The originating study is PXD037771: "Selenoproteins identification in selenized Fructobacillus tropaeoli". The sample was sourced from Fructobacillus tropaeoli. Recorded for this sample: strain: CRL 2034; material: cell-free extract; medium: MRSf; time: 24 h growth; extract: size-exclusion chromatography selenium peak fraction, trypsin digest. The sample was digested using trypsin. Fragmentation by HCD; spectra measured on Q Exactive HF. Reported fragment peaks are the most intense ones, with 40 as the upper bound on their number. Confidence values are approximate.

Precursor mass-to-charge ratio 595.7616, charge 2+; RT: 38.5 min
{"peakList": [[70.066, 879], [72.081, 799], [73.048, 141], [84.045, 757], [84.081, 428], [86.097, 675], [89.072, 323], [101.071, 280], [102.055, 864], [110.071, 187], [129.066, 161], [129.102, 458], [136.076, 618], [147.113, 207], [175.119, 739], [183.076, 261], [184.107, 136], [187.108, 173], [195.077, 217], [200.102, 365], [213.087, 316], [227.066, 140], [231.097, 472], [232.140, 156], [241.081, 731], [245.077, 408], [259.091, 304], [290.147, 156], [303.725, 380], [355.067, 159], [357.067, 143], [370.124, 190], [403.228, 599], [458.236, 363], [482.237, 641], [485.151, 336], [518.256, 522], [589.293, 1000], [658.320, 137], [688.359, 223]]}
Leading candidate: EEEDVADIDR
ID confidence: near certain
PTMs: none
Chemical formula: C47H75N13O23
Bond coverage: 7 of 9
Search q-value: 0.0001
Precursor neutral mass: 1189.509 Da
Stretches of unproven order: E3-D4
Peak annotations:
72.08 → Imm-V
84.05 → Imm-E-H2O
86.10 → Imm-L/I
102.06 → a1
175.12 → y1
227.07 → internal-ED-H2O
231.10 → a2
241.08 → b2-H2O
245.08 → internal-ED
259.09 → b2
290.15 → y2
370.12 → b3-H2O
403.23 → y3
485.15 → b4-H2O
518.26 → y4
589.29 → y5
688.36 → y6